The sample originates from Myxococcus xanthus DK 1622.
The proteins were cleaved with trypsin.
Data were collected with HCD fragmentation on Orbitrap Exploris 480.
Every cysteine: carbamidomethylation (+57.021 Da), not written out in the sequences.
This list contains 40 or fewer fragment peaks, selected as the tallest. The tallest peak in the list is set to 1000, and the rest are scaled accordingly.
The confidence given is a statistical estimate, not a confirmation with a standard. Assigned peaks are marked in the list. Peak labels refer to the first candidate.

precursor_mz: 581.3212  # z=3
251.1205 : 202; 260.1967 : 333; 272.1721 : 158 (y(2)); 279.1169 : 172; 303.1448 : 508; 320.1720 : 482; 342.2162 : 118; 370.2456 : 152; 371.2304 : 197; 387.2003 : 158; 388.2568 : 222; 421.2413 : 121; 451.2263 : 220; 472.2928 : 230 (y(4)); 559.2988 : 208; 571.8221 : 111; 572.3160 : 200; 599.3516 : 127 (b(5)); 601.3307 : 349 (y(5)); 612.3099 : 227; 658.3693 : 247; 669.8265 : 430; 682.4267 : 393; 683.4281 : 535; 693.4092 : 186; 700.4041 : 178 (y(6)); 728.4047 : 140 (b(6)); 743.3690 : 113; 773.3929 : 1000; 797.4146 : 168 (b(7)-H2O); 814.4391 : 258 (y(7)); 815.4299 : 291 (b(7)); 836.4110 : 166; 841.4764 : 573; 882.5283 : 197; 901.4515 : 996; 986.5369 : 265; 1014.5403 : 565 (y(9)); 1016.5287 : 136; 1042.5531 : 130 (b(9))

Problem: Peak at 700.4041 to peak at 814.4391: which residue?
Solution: Delta = 114.0350; match: asparagine (N) (residue mass 114.0429).

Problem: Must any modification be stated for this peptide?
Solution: None.

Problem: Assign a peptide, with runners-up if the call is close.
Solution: REVTLESLNVESLPR (prob. 99%)

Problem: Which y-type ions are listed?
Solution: y2, y4, y5, y6, y7 and y9.